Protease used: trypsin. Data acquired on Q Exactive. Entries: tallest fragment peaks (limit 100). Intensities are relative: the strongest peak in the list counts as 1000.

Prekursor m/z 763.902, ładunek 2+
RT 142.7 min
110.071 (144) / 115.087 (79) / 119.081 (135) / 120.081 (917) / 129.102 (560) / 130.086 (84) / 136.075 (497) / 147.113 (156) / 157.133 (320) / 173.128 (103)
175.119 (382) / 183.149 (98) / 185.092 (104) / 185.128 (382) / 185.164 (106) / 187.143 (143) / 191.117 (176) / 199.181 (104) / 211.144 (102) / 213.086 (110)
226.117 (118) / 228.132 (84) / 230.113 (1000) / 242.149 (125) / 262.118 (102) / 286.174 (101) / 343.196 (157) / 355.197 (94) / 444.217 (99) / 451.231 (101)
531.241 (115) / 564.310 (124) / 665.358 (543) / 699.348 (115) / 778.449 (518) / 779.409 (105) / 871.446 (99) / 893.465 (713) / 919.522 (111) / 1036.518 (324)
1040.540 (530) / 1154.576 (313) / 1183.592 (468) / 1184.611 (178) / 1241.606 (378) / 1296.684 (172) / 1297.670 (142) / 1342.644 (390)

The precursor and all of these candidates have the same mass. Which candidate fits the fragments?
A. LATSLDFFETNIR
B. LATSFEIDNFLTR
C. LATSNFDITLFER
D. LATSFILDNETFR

Option C: LATSNFDITLFER.

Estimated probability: 0.90
Ions assigned:
175.119  y1+
451.231  y3+
564.310  y4+
665.358  y5+
778.449  y6+
893.465  y7+
1040.540  y8+
1154.576  y9+
1241.606  y10+
1342.644  y11+
185.128  b2+
286.174  b3+
355.197  b4-H2O+
157.133  a2+
262.118  internal-NF
120.081  imm(F)